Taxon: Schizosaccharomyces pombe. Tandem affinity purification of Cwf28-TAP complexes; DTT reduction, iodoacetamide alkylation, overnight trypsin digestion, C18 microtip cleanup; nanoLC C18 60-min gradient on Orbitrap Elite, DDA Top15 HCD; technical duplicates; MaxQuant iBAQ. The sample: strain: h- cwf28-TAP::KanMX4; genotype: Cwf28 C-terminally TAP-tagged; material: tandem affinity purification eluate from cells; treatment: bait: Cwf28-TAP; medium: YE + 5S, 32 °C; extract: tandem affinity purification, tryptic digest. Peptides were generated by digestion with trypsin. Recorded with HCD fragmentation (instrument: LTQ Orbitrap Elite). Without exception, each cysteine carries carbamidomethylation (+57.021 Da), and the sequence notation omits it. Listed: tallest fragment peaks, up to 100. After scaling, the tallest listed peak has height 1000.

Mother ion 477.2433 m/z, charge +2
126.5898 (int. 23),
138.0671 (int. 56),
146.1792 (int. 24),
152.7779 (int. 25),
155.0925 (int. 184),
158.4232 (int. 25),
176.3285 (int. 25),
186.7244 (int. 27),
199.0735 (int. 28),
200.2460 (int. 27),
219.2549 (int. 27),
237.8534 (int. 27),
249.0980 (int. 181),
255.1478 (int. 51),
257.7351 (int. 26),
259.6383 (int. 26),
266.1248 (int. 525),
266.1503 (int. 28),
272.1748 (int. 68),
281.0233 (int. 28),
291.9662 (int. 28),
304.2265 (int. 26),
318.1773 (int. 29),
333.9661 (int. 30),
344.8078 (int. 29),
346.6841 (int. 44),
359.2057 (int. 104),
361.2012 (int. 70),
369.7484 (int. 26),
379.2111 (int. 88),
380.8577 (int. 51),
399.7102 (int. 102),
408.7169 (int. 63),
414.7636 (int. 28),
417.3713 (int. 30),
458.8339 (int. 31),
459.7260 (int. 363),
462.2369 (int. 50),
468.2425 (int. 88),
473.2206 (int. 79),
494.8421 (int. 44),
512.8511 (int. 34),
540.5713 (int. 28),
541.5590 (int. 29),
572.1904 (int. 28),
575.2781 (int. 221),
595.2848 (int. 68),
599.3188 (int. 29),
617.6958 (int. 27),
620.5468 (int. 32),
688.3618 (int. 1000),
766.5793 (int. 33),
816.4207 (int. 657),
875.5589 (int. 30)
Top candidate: HQLSESPR
ID confidence: firm, 99%
PTMs: none
Formula: C39H64N14O14
Precursor mass error: -0.6 ppm
Share of listed intensity explained: 65%
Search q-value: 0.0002
Species: Schizosaccharomyces pombe
Neutral mass: 952.472 Da
Matched peaks:
249.10,b2-NH3
255.15,y2-NH3
266.12,b2
272.17,y2
359.21,y3
361.20,b3-H2O
379.21,b3
399.71,y7-H2O 2+
408.72,y7 2+
468.24,prec-H2O 2+
575.28,y5
595.28,b5
688.36,y6
816.42,y7